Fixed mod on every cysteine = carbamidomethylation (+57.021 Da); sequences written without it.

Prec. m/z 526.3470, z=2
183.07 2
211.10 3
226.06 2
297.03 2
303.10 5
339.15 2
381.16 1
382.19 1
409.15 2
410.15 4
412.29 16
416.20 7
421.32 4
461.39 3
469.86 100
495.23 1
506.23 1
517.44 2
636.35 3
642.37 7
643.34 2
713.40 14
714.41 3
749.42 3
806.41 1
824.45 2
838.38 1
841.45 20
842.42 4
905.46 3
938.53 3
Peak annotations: 303.10 -> y3 +GVK; 416.20 -> y4 +I; 642.37 -> y6 +LI; 713.40 -> y7 +A; 841.45 -> y8 +Q; 421.32 -> y8(2+); 938.53 -> y9 +P; 469.86 -> y9(2+); 211.10 -> b2 +LP; 339.15 -> b3 +Q; 410.15 -> b4 +A; 636.35 -> b6 +LI; 749.42 -> b7 +I; 806.41 -> b8 +G; 905.46 -> b9 +V; 824.45 -> y8-NH3; 412.29 -> y8-H2O(2+); 506.23 -> b5-NH3; 183.07 -> a2; 643.34 -> y6 13C; 714.41 -> y7 13C; 842.42 -> y8 13C
Best hit: LPQALIIGVK (confidence 0.50); else LPQAIIIGVK (confidence 0.50)
Precursor neutral mass: 1050.679 Da

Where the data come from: Experimental condition: run type: standard; material: synthetic tryptic peptide pool. The spectra come from Orbitrap Fusion ETD, and fragmentation was by CID. Low-resolution MS/MS; allow 0.5 m/z on fragment masses. No biological sample was used; the peptides were synthesised.